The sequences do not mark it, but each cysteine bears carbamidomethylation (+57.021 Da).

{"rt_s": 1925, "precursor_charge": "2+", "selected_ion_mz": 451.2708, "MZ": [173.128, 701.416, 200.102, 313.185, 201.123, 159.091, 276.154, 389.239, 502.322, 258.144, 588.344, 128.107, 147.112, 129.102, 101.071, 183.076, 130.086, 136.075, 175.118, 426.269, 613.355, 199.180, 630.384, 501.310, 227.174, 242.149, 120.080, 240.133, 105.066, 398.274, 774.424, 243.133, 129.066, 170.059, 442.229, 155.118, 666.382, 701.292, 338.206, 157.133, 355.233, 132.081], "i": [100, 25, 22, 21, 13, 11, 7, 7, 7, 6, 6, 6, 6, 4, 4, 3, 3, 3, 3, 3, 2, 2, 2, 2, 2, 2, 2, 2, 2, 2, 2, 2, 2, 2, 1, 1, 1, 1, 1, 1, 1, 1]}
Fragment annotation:
y_1 +K: 147.112
y_2 +E: 276.154
y_3 +I: 389.239
y_4 +L: 502.322
y_5 +Q: 630.384
y_6 +A: 701.416
b_2 +SI: 201.123
y_1-18: 129.102
y_1-17: 130.086
y_2-18: 258.144
y_5-17: 613.355
a_2: 173.128
int LI-28: 199.180
int AQ: 200.102
int LI: 227.174
int QL: 242.149
int IE: 243.133
int IAQ: 313.185
int QLI: 355.233
int IAQL: 426.269
Q immonium: 101.071
Top hit: SIAQLIEK
Confidence: 0.99
Modifications: none; Molecular formula: C40H72N10O13; Monoisotopic mass: 900.5280 Da; Bonds covered: 6 of 7; Source protein: Protein CIP2A (CIP2A, Q8TCG1); Protein positions: 776-783; Protein's organism: Homo sapiens

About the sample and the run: The sample comes from Homo sapiens. Anti-Flag affinity purification from Flag-TMEM216 293FT cell extracts, SDS-PAGE with Coomassie staining, band excision, trypsin digestion, nanoLC-MS/MS on Q Exactive, MASCOT search. Conditions of this sample: strain: 293FT; material: cells; genotype: Flag-TMEM216 expression; treatment: Flag pull-down, bait TMEM216; extract: anti-Flag affinity eluate, SDS-PAGE gel band. Proteolysis: trypsin. Spectra were recorded on Q Exactive using HCD fragmentation.